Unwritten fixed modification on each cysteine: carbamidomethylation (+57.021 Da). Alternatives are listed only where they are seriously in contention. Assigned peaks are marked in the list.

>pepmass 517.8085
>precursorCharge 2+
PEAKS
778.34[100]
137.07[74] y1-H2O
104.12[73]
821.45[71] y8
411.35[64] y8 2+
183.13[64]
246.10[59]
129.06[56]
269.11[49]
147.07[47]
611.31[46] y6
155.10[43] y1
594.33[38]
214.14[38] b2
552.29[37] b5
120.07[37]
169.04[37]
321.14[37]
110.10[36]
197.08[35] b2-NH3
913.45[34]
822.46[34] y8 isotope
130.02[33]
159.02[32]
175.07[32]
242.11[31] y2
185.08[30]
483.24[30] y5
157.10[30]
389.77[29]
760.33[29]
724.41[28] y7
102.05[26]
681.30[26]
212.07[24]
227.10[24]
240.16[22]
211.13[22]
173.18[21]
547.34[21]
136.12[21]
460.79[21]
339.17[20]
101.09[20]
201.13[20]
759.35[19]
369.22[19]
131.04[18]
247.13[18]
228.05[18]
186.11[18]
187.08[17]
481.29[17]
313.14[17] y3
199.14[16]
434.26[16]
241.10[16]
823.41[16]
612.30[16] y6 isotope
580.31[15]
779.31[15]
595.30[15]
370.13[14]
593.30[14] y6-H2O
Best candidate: VNPIQGLASK(+8)
How sure: 99%
Formula: C39[13C]6H79N11[15N]2O14
Theoretical neutral mass: 1033.6011 Da
Explained intensity: 29%
Bonds covered: 7 of 9
Source protein: Cytochrome c oxidase subunit 4 isoform 1, mitochondrial (COX4I1, P13073)
Protein positions: 150-159
Neutral mass: 1033.602 Da
Stretches of unproven order: V1-N2, G6-L7

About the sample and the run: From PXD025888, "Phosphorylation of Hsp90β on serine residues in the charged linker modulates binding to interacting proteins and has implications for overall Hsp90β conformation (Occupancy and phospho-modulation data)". Source organism: Homo sapiens. Tandem mass spectra were obtained on Orbitrap Fusion. Fragment masses are of low resolution, good to about 0.5 m/z.